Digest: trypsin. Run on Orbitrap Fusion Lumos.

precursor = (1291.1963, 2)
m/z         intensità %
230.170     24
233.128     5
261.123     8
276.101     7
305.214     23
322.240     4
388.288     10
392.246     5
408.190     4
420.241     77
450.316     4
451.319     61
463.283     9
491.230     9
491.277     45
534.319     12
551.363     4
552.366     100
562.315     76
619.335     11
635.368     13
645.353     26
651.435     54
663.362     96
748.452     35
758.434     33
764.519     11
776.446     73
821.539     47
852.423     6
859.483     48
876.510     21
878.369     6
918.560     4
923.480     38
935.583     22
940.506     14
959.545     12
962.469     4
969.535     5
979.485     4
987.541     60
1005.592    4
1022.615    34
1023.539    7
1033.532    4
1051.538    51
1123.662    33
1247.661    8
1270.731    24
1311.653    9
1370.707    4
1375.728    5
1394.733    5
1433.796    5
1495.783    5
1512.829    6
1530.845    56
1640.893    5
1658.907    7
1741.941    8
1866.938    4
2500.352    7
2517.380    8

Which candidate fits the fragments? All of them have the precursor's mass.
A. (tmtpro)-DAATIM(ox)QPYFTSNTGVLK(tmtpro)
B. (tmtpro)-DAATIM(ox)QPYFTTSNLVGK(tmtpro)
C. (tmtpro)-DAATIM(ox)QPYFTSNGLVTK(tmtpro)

C; (tmtpro)-DAATIM(ox)QPYFTSNGLVTK(tmtpro). The number of matched b and y ions is 17 for A, 15 for B and 20 for C.

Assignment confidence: almost certain
Annotation:
int(PY-CO)	233.128
int(PY)	261.123
int(M(ox)Q)	276.101
intact tag	305.214
a(1)	392.246
int(PYF)	408.190
b(1)	420.241
y(1)	451.319
a(2)	463.283
b(2)	491.277
a(3)	534.319
y(2)	552.366
b(3)	562.315
a(4)	635.368
b(4)-H2O	645.353
y(3)	651.435
b(4)	663.362
a(5)	748.452
b(5)-H2O	758.434
y(4)	764.519
b(5)	776.446
y(5)	821.539
b(6)-CH4SO	859.483
y(6)-NH3	918.560
b(6)	923.480
y(6)	935.583
b(7)-CH4SO	987.541
y(7)-NH3	1005.592
y(7)	1022.615
a(7)	1023.539
b(7)-H2O	1033.532
b(7)	1051.538
y(8)	1123.662
b(9)-CH4SO	1247.661
y(9)	1270.731
b(9)	1311.653
b(10)-CH4SO	1394.733
y(10)	1433.796
y(11)-H2O	1512.829
y(11)	1530.845
y(12)-H2O	1640.893
y(12)	1658.907
y(13)-CH4SO	1741.941